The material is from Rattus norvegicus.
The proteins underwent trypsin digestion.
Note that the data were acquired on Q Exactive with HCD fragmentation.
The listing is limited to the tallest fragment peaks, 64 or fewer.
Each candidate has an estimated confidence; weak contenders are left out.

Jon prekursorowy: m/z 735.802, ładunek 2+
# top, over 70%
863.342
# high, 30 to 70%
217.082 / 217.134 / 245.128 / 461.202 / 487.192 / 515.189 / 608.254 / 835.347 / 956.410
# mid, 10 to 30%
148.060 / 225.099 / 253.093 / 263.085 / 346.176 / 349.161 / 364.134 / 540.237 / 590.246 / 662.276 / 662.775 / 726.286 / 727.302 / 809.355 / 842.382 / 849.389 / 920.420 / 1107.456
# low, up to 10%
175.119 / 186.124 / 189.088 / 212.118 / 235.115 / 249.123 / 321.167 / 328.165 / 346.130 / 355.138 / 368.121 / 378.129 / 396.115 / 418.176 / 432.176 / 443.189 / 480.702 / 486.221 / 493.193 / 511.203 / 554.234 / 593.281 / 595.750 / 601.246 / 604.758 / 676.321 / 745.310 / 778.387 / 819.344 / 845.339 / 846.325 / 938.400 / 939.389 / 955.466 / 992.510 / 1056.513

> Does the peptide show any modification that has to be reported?
No modifications to list.

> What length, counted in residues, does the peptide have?
Peptide length = 12 residues.

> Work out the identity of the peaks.
148.060 y1; 189.088 internal TD-CO; 217.082 internal TD; 217.134 internal PF-CO; 225.099 internal DH-CO; 245.128 internal PF; 249.123 internal FT; 253.093 internal DH; 263.085 y2; 328.165 internal PFT-H2O; 346.176 internal PFT; 349.161 internal HPN; 364.134 y3; 368.121 internal DDH; 378.129 b3; 432.176 b7 2+; 461.202 internal PFTD; 480.702 b8 2+; 486.221 internal HPNH; 487.192 a4; 493.193 y4-H2O; 511.203 y4; 515.189 b4; 554.234 b9 2+; 590.246 y5-H2O; 593.281 internal PNHPF; 595.750 b10-H2O 2+; 604.758 b10 2+; 608.254 y5; 662.276 b11 2+; 662.775 b11 2+ M+1; 726.286 b6; 727.302 y6-H2O; 745.310 y6; 835.347 a7; 845.339 b7-H2O; 846.325 b7-NH3; 863.342 b7; 938.400 y8-H2O; 939.389 y8-NH3; 956.410 y8; 1107.456 b9

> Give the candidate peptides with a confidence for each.
  FDDHPNHPFTDE [99%]